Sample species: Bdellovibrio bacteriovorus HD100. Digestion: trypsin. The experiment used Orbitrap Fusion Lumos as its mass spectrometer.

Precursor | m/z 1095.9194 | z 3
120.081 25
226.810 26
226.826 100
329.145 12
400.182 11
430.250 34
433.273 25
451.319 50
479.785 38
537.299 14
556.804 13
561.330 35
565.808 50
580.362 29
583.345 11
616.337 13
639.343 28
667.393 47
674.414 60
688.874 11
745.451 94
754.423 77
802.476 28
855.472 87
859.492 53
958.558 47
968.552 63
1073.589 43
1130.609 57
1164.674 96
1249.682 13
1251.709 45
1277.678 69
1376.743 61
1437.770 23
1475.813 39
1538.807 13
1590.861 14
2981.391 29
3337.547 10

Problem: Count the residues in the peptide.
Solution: Number of residues: 27.

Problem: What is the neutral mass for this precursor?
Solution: By the relation M = (m/z − 1.00728) × 3, M is 3284.736 Da.

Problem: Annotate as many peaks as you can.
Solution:
- 120.08: imm. F
- 329.15: internal GGVD
- 433.27: b1
- 451.32: y1
- 561.33: b2
- 580.36: y2
- 667.39: y3
- 674.41: b3
- 745.45: b4
- 754.42: y4
- 802.48: b5
- 855.47: y5
- 859.49: b6
- 958.56: b7
- 968.55: y6
- 1073.59: b8
- 1130.61: b9
- 1164.67: y8
- 1249.68: a10
- 1251.71: y9
- 1277.68: b10
- 1376.74: b11
- 1437.77: y11
- 1475.81: b12
- 1538.81: y12

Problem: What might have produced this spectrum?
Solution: [TMTpro]-QQLAGGVDGFVVNGTTGESPVLTSSEK[TMTpro], very high, 99%

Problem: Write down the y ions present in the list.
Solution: y1, y2, y3, y4, y5, y6, y8, y9, y11 and y12.

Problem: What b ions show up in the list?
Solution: b1, b2, b3, b4, b5, b6, b7, b8, b9, b10, b11 and b12.

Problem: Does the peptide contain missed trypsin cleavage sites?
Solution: There are none.

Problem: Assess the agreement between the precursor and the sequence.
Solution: The m/z should be 1095.9201 in theory, so the error is -0.7 ppm.